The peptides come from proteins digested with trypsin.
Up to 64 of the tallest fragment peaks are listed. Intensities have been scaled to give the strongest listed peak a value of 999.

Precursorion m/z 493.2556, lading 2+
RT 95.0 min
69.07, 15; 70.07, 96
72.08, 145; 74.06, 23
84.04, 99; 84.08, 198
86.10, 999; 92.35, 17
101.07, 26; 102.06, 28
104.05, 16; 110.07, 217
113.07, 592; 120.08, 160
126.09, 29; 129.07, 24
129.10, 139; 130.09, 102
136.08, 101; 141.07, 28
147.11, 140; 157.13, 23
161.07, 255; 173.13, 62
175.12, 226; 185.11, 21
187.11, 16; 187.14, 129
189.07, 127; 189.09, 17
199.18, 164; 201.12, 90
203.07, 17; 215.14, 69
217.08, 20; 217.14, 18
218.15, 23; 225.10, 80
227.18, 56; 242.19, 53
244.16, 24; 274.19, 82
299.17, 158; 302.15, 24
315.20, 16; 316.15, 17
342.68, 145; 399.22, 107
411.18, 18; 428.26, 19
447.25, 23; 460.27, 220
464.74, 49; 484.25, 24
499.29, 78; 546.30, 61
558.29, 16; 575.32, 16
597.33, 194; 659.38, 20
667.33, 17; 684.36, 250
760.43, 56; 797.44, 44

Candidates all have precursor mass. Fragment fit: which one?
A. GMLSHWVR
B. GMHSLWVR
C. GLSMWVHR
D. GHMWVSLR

Selected: A, GMLSHWVR. How many b and y ions match? 12 for A, 7 for B, 4 for C and 2 for D.

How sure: 0.99
Fragment ions: 175.12 = y1, 274.19 = y2, 460.27 = y3, 597.33 = y4, 299.17 = y4²⁺, 684.36 = y5, 342.68 = y5²⁺, 797.44 = y6, 399.22 = y6²⁺, 464.74 = y7²⁺, 189.07 = b2, 302.15 = b3, 667.33 = y5-NH3, 161.07 = a2, 484.25 = precursor-H2O²⁺, 173.13 = int(LS-CO), 201.12 = int(LS), 225.10 = int(SH), 411.18 = int(SHW), 72.08 = Imm-V, 86.10 = Imm-L/I, 104.05 = Imm-M, 110.07 = Imm-H